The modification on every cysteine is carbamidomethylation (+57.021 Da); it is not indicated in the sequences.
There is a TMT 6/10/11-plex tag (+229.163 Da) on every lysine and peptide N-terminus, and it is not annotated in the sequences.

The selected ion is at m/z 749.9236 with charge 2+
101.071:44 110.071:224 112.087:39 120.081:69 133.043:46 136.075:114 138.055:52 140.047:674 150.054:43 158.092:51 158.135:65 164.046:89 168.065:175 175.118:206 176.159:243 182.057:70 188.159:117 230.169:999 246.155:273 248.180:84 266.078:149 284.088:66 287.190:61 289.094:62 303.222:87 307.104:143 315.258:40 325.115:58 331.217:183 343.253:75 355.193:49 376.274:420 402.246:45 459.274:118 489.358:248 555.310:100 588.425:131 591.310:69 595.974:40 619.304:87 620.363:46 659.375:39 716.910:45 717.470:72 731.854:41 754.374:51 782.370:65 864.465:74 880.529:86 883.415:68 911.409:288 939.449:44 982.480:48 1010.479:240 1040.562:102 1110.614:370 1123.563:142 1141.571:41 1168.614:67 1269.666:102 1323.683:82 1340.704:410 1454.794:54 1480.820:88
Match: TQCYEVLK (99%)
Modified residues: only the fixed ones
Formula: C61[13C]8H113N13[15N]2O19S
Theoretical neutral mass: 1497.8267 Da
Intensity explained: 44%
Bond coverage: 7 of 7
Protein: Dynein heavy chain 1, axonemal (NEMVEDRAFT_v1g60046, A7S0X9)
Position in protein: 1785-1792
Organism: Nematostella vectensis
Residues whose order the peaks leave open: none
Ion assignments: [(101.071, "imm Q"), (133.043, "imm C(cam)"), (136.075, "imm Y"), (230.169, "tag ion"), (303.222, "a1"), (331.217, "b1"), (376.274, "y1"), (459.274, "b2"), (489.358, "y2"), (588.425, "y3"), (591.310, "a3"), (619.304, "b3"), (717.470, "y4"), (754.374, "a4"), (782.370, "b4"), (880.529, "y5"), (883.415, "a5"), (911.409, "b5"), (982.480, "a6"), (1010.479, "b6"), (1040.562, "y6"), (1123.563, "b7"), (1168.614, "y7")]

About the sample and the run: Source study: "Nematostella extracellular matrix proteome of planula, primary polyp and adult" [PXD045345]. Sample from Nematostella vectensis. Enzyme: trypsin. MS used: Q Exactive.